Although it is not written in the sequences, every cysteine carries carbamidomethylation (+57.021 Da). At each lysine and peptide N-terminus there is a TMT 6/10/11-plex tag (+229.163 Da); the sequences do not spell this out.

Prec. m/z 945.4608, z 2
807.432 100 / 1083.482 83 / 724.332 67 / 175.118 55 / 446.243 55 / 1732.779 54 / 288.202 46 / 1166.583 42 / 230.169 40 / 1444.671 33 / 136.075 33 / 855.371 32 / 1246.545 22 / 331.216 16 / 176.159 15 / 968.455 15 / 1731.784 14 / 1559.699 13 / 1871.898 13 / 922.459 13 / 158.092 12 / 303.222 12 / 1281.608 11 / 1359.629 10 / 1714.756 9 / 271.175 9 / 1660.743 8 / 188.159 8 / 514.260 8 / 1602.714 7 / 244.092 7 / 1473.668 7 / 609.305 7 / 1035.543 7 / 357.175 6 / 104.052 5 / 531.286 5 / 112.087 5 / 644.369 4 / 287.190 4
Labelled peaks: y6 = 807.432, b7 = 1083.482, b4 = 724.332, y1 = 175.118, b2 = 446.243, y2 = 288.202, y9 = 1166.583, whole tag = 230.169, y11 = 1444.671, Y immonium = 136.075, b5 = 855.371, b8 = 1246.545, b1 = 331.216, b6 = 968.455, y12 = 1559.699, y7 = 922.459, y1-NH3 = 158.092, a1 = 303.222, y10 = 1281.608, b9 = 1359.629, y2-NH3 = 271.175, y4-NH3 = 514.260, b11 = 1602.714, NE internal = 244.092, b10 = 1473.668, b3 = 609.305, y8 = 1035.543, LNE internal = 357.175, M immonium = 104.052, y4 = 531.286, R-NH3 immonium = 112.087, y5 = 644.369
Top hit: TDYDMIDYLNELR
Posterior probability: 99%
Runners-up: none
Modified residues: only the fixed ones | Bonds covered: 12 of 12 | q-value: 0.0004 | Protein: Importin N-terminal domain-containing protein (NEMVEDRAFT_v1g182805, A7RWP4) | Location: 750-762 | Taxon: Nematostella vectensis | Precursor neutral mass: 1888.907 Da | Order taken from the database: none

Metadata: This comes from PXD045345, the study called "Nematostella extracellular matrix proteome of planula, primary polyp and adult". Origin (species): Nematostella vectensis. Recorded for this sample: material: decellularized mesoglea (extracellular matrix). Peptides were produced with trypsin as the protease. The spectra were recorded on Q Exactive.